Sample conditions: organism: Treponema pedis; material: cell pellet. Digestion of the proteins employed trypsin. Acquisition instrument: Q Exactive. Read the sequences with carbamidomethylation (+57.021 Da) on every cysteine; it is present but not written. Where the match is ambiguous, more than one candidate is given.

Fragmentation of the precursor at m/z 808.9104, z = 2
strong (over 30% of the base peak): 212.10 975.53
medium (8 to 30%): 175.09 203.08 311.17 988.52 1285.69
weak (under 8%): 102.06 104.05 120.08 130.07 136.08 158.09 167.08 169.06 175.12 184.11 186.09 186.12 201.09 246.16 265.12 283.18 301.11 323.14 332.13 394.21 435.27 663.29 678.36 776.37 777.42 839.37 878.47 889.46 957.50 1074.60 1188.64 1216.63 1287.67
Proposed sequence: MAEPNVPTVNEFLR
Posterior probability: 99%
Precursor error: +2.1 ppm
Matched intensity: 73%
Bonds covered: 9 of 13
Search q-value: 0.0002
Source protein: Peptidase, M24 (TPE_1651, S6A0D7)
Protein positions: 92-105
Neutral mass: 1615.806 Da
Order not fixed by the main ion series: M1-A2, T8-V9, N10-E11, F12-L13
Ions assigned:
102.06 → immonium E
104.05 → immonium M
120.08 → immonium F
158.09 → y1-NH3
175.09 → a2
175.12 → y1
184.11 → internal-PN-CO
201.09 → internal-AE
203.08 → b2
212.10 → internal-PN
311.17 → internal-PNV
332.13 → b3
435.27 → y3
678.36 → y5
878.47 → y7
975.53 → y8
1074.60 → y9
1188.64 → y10
1285.69 → y11
Probably mixed in: NADVDIVIIAACGER (2+), giving b2 186.09, b3 301.11, y6 663.29, y7 776.37, y8 889.46, y9 988.52, y11 1216.63